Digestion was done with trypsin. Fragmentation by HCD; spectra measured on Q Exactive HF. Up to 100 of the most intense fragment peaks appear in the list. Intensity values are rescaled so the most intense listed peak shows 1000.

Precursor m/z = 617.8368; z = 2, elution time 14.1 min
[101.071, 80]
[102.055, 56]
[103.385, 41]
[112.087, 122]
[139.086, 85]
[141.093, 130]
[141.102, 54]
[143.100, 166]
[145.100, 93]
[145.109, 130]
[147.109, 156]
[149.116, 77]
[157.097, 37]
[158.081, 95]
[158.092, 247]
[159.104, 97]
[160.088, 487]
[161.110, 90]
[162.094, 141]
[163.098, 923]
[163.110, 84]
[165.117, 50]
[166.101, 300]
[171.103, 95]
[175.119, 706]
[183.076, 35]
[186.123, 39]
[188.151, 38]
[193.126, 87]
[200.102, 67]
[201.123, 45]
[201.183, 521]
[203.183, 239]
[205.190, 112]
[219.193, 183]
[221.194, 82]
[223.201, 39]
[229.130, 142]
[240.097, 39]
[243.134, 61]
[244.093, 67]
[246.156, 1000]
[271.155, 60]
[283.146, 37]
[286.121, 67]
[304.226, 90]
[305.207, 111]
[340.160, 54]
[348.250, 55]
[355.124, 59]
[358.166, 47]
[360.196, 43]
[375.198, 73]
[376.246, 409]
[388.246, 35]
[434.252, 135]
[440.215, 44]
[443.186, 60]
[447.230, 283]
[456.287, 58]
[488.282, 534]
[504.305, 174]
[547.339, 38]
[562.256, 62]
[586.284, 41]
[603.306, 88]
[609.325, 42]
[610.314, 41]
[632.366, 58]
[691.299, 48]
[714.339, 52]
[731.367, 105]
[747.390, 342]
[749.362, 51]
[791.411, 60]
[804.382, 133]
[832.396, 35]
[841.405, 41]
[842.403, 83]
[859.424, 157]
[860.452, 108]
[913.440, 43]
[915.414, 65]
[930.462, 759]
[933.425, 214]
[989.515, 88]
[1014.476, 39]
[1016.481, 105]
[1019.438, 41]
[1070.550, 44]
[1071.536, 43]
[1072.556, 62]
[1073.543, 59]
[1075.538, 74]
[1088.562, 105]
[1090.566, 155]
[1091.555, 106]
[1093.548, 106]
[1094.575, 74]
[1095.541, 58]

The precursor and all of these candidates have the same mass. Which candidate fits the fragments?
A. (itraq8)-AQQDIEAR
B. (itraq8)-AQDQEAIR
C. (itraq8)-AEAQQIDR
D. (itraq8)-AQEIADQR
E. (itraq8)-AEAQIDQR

Option A, (itraq8)-AQQDIEAR. Compare the matched b and y ions: 12 for A, 7 for B, 3 for C, 5 for D and 3 for E.

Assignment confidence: 99%
Interpreted peaks: 246.156 y2, 175.119 y1, 488.282 y4, 376.246 b1, 747.390 b4, 158.092 y1-NH3, 504.305 b2, 859.424 y7, 229.130 y2-NH3, 112.087 imm. R-NH3, 731.367 y6, 603.306 y5, 989.515 b6, 842.403 y7-NH3, 101.071 imm. Q, 375.198 y3, 632.366 b3, 102.055 imm. E, 348.250 a1, 714.339 y6-NH3, 609.325 prec-NH3²⁺, 841.405 y7-H2O, 586.284 y5-NH3